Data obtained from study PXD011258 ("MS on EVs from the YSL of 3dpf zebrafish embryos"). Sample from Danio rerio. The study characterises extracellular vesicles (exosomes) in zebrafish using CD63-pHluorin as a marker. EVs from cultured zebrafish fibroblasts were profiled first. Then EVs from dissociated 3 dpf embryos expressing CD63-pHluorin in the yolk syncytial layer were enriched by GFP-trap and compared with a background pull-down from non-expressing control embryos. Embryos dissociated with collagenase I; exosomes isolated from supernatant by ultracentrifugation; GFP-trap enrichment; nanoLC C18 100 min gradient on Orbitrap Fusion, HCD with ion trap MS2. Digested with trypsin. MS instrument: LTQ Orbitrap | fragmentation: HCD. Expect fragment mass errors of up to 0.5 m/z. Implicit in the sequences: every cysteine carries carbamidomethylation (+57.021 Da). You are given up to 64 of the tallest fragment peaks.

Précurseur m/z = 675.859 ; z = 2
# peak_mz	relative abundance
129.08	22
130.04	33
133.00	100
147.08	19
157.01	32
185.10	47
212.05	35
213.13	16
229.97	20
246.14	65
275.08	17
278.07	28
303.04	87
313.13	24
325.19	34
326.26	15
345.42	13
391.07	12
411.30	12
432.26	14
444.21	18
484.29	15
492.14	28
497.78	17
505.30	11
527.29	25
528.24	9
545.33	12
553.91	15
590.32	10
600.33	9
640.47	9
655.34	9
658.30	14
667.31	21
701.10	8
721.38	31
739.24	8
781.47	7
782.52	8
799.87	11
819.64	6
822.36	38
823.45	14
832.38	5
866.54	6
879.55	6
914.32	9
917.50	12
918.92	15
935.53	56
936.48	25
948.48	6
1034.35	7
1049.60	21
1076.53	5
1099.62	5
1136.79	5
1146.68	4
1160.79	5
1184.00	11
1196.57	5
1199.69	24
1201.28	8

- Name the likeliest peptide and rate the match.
  1) AACILTTQTLMK (prob. 99%)

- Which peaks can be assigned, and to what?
    303.04 b3
  935.53 y8
  822.36 y7
  130.04 y1-17
  721.38 y6
  492.14 y4
  278.07 y2
  936.48 y8 isotope
  129.08 y1-18
  147.08 y1
  275.08 a3
  823.45 y7 isotope
  391.07 y3
  917.50 y8-18
  640.47 y11(2+)